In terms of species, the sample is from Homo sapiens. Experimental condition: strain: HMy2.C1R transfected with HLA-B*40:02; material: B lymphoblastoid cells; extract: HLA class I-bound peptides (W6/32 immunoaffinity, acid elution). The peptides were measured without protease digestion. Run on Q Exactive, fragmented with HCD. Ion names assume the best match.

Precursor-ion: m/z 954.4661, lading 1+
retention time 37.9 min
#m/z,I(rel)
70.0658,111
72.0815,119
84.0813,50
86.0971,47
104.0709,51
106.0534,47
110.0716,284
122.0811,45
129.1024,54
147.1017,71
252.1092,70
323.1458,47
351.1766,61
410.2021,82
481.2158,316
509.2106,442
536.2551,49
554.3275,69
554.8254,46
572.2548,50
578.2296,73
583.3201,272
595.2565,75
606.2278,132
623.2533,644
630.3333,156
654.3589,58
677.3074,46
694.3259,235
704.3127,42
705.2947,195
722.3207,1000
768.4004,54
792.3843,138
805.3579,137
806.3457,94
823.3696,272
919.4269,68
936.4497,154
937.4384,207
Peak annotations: 583.3201 (y5), 654.3589 (y6), 768.4004 (y7), 509.2106 (b5), 623.2533 (b6), 722.3207 (b7), 823.3696 (b8), 606.2278 (b6-NH3), 704.3127 (b7-H2O), 705.2947 (b7-NH3), 805.3579 (b8-H2O), 806.3457 (b8-NH3), 481.2158 (a5), 595.2565 (a6), 694.3259 (a7), 936.4497 (precursor-H2O), 937.4384 (precursor-NH3), 252.1092 (internal HN), 323.1458 (internal NAH), 351.1766 (internal HNV), 72.0815 (imm. V), 86.0971 (imm. L/I), 110.0716 (imm. H)
Sequences that fit:
* GENAHNVTL	99%
Mods: none
Calculated mass: 953.4567 Da
Precursor mass error: +2.3 ppm
Share of listed intensity explained: 80%
From protein: Zinc finger protein 367 (ZNF367, Q7RTV3)
Position in protein: 74-82
Organism: Homo sapiens
Observed mass: 953.459 Da